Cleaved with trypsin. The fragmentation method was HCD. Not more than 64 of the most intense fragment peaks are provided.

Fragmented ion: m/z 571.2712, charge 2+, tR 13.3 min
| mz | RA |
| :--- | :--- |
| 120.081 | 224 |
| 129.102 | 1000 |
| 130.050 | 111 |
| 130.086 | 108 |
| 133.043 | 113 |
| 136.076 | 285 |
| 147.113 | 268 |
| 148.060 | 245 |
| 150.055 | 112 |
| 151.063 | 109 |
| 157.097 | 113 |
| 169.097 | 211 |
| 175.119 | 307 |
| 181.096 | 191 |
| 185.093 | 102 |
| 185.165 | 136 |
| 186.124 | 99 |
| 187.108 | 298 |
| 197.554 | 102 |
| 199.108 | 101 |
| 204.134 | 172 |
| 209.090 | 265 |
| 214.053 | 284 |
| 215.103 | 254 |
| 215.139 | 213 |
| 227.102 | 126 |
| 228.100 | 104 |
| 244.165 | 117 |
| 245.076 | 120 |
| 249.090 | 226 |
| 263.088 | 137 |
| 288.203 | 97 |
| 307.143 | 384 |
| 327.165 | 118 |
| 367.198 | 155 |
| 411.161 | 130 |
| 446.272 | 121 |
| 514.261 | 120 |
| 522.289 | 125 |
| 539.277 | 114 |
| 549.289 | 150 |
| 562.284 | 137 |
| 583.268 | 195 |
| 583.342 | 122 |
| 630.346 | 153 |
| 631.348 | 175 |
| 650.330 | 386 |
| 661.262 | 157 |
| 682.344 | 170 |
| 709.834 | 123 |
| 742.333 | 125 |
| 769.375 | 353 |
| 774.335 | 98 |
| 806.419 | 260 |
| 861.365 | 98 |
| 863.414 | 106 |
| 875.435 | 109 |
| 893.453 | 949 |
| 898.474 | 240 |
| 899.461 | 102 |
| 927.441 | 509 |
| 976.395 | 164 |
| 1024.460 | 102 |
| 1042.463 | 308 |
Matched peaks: 129.102 y1-H2O, 130.086 y1-NH3, 136.076 imm Y, 147.113 y1, 186.124 y2-H2O, 187.108 a2, 204.134 y2, 215.103 b2, 367.198 y3, 583.268 y5, 682.344 y6, 769.375 y7, 927.441 y9, 1024.460 y10-H2O, 1042.463 y10
Suggested sequence: VDGTSVSEYGK
P(correct): 0.99
Other contenders: n/a
Formula: C48H76N12O20; Precursor mass error: -1.8 ppm; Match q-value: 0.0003; Measured neutral mass: 1140.528 Da; Order not shown by the fragments: G3-T4, S7-E8